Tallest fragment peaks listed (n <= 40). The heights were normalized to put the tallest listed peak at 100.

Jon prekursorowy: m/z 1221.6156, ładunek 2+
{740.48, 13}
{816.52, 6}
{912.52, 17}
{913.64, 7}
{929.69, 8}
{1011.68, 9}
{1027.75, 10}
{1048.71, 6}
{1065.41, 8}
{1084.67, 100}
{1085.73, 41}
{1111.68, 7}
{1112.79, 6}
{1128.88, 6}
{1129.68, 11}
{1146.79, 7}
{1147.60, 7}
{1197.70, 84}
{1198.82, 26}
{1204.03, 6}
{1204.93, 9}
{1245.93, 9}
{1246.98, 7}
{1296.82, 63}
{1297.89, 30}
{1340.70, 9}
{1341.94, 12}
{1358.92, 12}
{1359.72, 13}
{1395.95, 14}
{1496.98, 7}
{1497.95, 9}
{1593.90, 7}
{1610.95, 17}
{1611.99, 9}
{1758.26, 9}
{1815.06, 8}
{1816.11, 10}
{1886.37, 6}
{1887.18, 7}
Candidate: EALENAGFNTVVIGDTANSEVVGK(+8.01), probability 0.99
Theoretical neutral mass: 2441.2165 Da
Bond coverage: 12 of 23
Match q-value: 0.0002
Neutral mass: 2441.217 Da
Ion assignments: 1084.67 is y11, 1197.70 is y12, 1296.82 is y13, 1085.73 is y11 M+1, 1297.89 is y13 M+1, 1198.82 is y12 M+1, 912.52 is y9, 1610.95 is y16, 1395.95 is y14, 740.48 is y7, 1341.94 is b13-NH3, 1358.92 is b13, 1129.68 is b11-NH3, 1816.11 is y18 M+1, 1027.75 is y10, 1611.99 is y16 M+1, 1340.70 is b13-H2O, 1758.26 is y17, 1245.93 is b12, 1065.41 is y21^2, 929.69 is b9-NH3, 1815.06 is y18, 1246.98 is b12 M+1, 1496.98 is y15, 1146.79 is b11, 1593.90 is y16-NH3, 913.64 is y9 M+1, 1128.88 is b11-H2O

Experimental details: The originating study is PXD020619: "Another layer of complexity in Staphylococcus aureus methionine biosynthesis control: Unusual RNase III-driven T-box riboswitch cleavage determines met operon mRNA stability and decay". The sample analysed here came from Staphylococcus aureus subsp. aureus str. Newman. Experimental condition: strain: Newman; material: cells; medium: chemically defined medium without methionine; treatment: methionine addition after methionine deprivation; dose: 10 mM methionine. The enzyme used for digestion was trypsin. Fragment masses are of low resolution, good to about 0.5 m/z.